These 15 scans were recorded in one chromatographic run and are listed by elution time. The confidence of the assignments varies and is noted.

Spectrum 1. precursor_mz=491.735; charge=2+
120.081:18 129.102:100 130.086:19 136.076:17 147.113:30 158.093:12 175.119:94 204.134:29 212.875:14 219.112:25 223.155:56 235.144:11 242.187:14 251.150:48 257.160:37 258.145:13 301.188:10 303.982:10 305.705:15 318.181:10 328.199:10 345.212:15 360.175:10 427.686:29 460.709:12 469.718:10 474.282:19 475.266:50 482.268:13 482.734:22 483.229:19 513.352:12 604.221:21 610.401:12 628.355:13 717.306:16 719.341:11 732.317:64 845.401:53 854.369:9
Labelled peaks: 147.113 [y1]; 732.317 [y6]; 845.401 [y7]; 251.150 [b2]; 129.102 [y1-H2O]; 130.086 [y1-NH3]; 223.155 [a2]; 482.734 [prec-H2O++]; 483.229 [prec-NH3++]; 120.081 [immonium F]
Rank 1: HLTGEFEK with a sodium ion in place of a proton (+21.982 Da) (unlocalised)
Conf.: 0.40
Runners-up: anything else (confidence 0.60)

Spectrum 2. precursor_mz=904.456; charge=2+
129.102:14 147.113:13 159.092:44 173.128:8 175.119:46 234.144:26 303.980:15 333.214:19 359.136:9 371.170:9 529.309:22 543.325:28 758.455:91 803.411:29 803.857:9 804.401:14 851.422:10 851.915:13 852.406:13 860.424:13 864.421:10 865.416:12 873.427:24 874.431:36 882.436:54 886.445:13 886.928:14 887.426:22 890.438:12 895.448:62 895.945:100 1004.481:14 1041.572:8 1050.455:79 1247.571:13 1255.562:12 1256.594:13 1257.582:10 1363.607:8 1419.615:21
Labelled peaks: 175.119 [y1]; 543.325 [y5]; 758.455 [y7]; 1041.572 [y10]; 1050.455 [b10]; 1247.571 [b12-H2O]; 895.448 [prec-H2O++]; 895.945 [prec-NH3++]
Rank 1: VMLGETNPADSKPGTIR with a sodium ion in place of a proton (+21.982 Da) (unlocalised)
Conf.: 0.30
Runners-up: anything else (confidence 0.70)

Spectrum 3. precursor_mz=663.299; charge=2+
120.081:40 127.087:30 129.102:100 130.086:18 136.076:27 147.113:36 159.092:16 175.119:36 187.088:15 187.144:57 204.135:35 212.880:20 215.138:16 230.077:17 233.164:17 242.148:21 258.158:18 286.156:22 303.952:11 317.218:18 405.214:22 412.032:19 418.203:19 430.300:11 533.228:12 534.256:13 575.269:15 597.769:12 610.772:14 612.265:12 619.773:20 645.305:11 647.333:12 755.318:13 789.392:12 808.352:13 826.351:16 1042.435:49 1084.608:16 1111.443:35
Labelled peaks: 175.119 [y1]; 418.203 [y3]; 533.228 [y4]; 808.352 [y6]; 1111.443 [y9]; 215.138 [b2]; 187.144 [a2]; 120.081 [immonium F]
Rank 1: TIGDMFQN(+0.98)QDR
Conf.: 0.99

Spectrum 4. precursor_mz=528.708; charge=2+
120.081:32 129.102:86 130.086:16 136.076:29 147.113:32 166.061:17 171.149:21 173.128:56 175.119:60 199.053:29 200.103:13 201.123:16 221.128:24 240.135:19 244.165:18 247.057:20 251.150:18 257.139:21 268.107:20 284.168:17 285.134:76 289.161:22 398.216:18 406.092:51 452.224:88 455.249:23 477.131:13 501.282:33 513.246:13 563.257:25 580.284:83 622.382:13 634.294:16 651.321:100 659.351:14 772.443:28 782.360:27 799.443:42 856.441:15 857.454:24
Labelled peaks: 175.119 [y1]; 289.161 [y2]; 452.224 [y3]; 580.284 [y4]; 651.321 [y5]; 782.360 [y6]; 406.092 [b3]; 477.131 [b4]; 563.257 [y4-NH3]; 634.294 [y5-NH3]; 247.057 [a2]; 200.103 [internal-AQ]; 136.076 [immonium Y]
Rank 1: C(+39.99)MMAQYNR
Conf.: 0.75
Runners-up: anything else (confidence 0.25)

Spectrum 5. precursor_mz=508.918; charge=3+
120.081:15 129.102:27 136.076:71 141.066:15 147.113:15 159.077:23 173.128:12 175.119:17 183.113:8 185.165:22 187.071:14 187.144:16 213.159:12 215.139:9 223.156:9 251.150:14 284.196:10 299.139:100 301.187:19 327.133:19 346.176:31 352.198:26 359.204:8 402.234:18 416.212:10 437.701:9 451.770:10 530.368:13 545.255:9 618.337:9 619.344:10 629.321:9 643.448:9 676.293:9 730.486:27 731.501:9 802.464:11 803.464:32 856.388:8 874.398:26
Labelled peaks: 147.113 [y1]; 301.187 [y3]; 416.212 [y4]; 545.255 [y5]; 676.293 [y6]; 874.398 [y8]; 437.701 [y8++]; 187.071 [b2]; 129.102 [y1-H2O]; 856.388 [y8-H2O]; 159.077 [a2]
Rank 1: GETIHIPTMEN(+0.98)GPK
Conf.: 0.99

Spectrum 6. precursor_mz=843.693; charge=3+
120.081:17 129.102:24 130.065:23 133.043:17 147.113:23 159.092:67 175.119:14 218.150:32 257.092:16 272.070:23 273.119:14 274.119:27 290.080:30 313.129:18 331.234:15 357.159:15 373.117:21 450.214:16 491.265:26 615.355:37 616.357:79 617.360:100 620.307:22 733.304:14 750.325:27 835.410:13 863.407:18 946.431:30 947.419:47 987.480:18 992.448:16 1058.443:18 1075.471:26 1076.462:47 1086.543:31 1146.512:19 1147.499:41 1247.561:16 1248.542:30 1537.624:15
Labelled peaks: 147.113 [y1]; 218.150 [y2]; 331.234 [y3]; 491.265 [y4]; 620.307 [y5]; 947.419 [y8]; 1076.462 [y9]; 1147.499 [y10]; 1248.542 [y11]; 1537.624 [y13]; 274.119 [b2]; 750.325 [b8]; 863.407 [b9]; 992.448 [b10]; 129.102 [y1-H2O]; 1058.443 [y9-H2O]; 313.129 [b3-H2O]; 835.410 [a9]; 272.070 [internal-EC(+57.02)-H2O]; 273.119 [internal-SGGA]; 290.080 [internal-EC(+57.02)]; 120.081 [immonium F]; 133.043 [immonium C(cam)]; 159.092 [immonium W]
Rank 1: WSGFSGGAIEC(+57.02)ETAEN(-17.03)TEEC(+57.02)IAK
Conf.: 0.70
Runners-up: anything else (confidence 0.30)

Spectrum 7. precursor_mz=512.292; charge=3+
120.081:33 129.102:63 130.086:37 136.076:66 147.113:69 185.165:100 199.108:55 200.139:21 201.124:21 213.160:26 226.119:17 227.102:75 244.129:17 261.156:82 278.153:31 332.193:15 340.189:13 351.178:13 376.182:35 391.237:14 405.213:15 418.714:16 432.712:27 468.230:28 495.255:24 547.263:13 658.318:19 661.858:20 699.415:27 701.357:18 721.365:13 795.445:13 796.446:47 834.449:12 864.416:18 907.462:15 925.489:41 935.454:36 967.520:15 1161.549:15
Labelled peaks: 147.113 [y1]; 261.156 [y2]; 376.182 [y3]; 967.520 [y8]; 661.858 [y11++]; 213.160 [b2]; 129.102 [y1-H2O]; 130.086 [y1-NH3]; 244.129 [y2-NH3]; 185.165 [a2]
Rank 1: LVNLQHLDLLN(+0.98)NK
Conf.: 0.85
Runners-up: anything else (confidence 0.15)

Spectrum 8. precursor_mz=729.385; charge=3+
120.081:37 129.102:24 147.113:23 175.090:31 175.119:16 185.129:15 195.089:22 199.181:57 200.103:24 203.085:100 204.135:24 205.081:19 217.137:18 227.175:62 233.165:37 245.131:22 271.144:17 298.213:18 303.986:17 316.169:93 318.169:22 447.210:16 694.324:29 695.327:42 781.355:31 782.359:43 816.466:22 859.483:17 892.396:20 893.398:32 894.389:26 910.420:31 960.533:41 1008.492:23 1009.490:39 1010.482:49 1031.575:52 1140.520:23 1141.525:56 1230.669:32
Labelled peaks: nothing assigned
Rank 1: none found

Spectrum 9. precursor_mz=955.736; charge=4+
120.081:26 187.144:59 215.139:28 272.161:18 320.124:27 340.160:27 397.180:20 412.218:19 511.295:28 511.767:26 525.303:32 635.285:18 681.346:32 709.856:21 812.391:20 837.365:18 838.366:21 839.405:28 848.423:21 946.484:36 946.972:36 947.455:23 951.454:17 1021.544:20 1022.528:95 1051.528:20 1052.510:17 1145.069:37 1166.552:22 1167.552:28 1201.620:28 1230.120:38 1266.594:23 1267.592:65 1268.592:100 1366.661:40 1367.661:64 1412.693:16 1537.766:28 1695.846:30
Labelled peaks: 511.295 [y4]; 812.391 [y7]; 1022.528 [y9]; 511.767 [y9++]; 681.346 [y13++]; 709.856 [y14++]; 320.124 [b3]; 1412.693 [b12]; 1145.069 [b22++]; 1201.620 [b23++]; 1230.120 [b24++]; 340.160 [internal-PGGQ]; 120.081 [immonium F]
Rank 1: GDFFPPERPQQLPHGLGGIGMGLGPGGQPIDAN(+0.98)HLNK
Conf.: 0.50
Runners-up: GDFFPPERPQQLPHGLGGIGMGLGPGGQPIDANHLN(+0.98)K (confidence 0.05); anything else (confidence 0.45)

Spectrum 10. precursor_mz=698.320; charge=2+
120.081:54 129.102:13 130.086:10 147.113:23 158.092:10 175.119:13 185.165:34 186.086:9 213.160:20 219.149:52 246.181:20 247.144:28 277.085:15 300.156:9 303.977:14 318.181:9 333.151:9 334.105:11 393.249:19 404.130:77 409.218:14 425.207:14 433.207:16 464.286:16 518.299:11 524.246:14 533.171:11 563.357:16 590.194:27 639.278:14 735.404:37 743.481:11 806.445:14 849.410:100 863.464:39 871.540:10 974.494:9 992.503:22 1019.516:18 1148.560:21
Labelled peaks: 147.113 [y1]; 246.181 [y2]; 393.249 [y3]; 464.286 [y4]; 563.357 [y5]; 735.404 [y7]; 806.445 [y8]; 863.464 [y9]; 992.503 [y10]; 404.130 [b3]; 533.171 [b4]; 590.194 [b5]; 129.102 [y1-H2O]; 130.086 [y1-NH3]; 974.494 [y10-H2O]; 186.086 [internal-GAG]; 219.149 [internal-FV-CO]; 247.144 [internal-FV]; 277.085 [internal-M(+15.99)E]; 318.181 [internal-VAF]; 334.105 [internal-M(+15.99)EG]; 433.207 [internal-DVAF]; 120.081 [immonium F]
Rank 1: C(+39.99)LM(+15.99)EGAGDVAFVK
Conf.: 0.75
Runners-up: anything else (confidence 0.25)

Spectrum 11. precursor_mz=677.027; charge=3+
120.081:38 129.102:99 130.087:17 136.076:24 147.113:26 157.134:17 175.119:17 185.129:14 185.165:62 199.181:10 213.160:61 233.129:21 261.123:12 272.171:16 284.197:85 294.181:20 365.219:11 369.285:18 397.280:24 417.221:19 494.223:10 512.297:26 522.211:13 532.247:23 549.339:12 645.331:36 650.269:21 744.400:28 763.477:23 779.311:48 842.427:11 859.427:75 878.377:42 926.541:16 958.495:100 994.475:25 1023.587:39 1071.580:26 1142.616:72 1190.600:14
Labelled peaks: 147.113 [y1]; 294.181 [y2]; 365.219 [y3]; 549.339 [y5]; 763.477 [y7]; 926.541 [y8]; 1023.587 [y9]; 512.297 [y9++]; 522.211 [b4]; 650.269 [b5]; 779.311 [b6]; 878.377 [b7]; 129.102 [y1-H2O]; 130.087 [y1-NH3]; 859.427 [b15-H2O++]; 120.081 [immonium F]; 136.076 [immonium Y]
Rank 1: C(+39.99)LQHQEVKPYTLALAFK
Conf.: 0.70
Runners-up: anything else (confidence 0.30)

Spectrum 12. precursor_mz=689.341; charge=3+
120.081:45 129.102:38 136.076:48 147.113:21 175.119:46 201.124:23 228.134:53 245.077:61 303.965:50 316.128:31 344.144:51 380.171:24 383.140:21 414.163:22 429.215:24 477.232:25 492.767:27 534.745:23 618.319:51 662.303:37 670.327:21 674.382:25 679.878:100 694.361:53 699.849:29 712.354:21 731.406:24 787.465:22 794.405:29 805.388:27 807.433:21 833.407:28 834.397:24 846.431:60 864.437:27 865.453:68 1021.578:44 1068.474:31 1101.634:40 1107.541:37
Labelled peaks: 147.113 [y1]; 477.232 [y8++]; 1068.474 [y9]; 534.745 [y9++]; 712.354 [y12++]; 805.388 [y13++]; 245.077 [b2]; 344.144 [b3]; 129.102 [y1-H2O]; 429.215 [internal-IWE]; 120.081 [immonium F]
Rank 1: EDVIWELLN(+0.98)HAQEHFGK
Conf.: 0.85
Runners-up: anything else (confidence 0.15)

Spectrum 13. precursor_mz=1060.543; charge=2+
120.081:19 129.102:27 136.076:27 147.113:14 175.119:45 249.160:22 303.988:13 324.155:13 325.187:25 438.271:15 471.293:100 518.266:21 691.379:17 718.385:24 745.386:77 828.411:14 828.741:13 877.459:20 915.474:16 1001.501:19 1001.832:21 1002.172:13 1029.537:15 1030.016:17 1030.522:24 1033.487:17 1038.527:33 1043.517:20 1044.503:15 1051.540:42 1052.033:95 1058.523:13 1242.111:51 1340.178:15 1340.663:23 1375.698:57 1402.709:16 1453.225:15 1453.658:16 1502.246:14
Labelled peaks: 175.119 [y1]; 718.385 [y7]; 1375.698 [y13]; 325.187 [b4]; 438.271 [b5]; 745.386 [b8]; 1402.709 [b14]; 1051.540 [prec-H2O++]; 1052.033 [prec-NH3++]; 120.081 [immonium F]
Rank 1: PGGLLLGDVAPNFEANTTVGR with a sodium ion in place of a proton (+21.982 Da) (unlocalised)
Conf.: 0.40
Runners-up: anything else (confidence 0.60)

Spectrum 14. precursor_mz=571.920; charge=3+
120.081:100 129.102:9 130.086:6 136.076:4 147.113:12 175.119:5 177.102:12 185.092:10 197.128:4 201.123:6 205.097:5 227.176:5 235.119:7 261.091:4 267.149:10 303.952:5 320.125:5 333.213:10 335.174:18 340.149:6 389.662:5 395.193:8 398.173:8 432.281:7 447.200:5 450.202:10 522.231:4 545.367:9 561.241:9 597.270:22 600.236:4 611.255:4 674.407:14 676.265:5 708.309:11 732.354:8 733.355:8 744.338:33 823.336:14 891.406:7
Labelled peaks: 147.113 [y1]; 335.174 [y3]; 450.202 [y4]; 597.270 [y5]; 744.338 [y6]; 891.406 [y7]; 447.200 [b4]; 561.241 [b5]; 676.265 [b6]; 823.336 [b7]; 129.102 [y1-H2O]; 130.086 [y1-NH3]; 185.092 [a2]; 235.119 [internal-PH]; 320.125 [internal-FDG]; 611.255 [internal-PHNN(+0.98)F]; 708.309 [internal-PPHNN(+0.98)F]; 120.081 [immonium F]
Rank 1: DPPHNN(+0.98)FFFFDGMK
Conf.: 0.90
Runners-up: DPPHN(+0.98)NFFFFDGMK (confidence 0.10)

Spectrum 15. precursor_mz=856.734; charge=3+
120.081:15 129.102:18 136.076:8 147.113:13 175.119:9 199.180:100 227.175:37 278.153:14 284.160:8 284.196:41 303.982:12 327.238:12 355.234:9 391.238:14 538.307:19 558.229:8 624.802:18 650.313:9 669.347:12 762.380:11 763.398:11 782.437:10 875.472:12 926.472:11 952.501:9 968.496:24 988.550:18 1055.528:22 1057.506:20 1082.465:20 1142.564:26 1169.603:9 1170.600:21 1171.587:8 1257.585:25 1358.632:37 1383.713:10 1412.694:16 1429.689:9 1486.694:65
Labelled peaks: nothing assigned
Rank 1: unknown

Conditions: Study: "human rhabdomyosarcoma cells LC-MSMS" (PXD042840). The origin of the sample is Homo sapiens. Experimental condition: strain: RD cell line; EV-A71 strain H; material: cells; medium: DMEM with 2% FBS; treatment: EV-A71 infection + vehicle (PBS); dose: MOI 0.01; time: 24 h. Proteins were subjected to digestion with trypsin. Instrument: Q Exactive HF, HCD.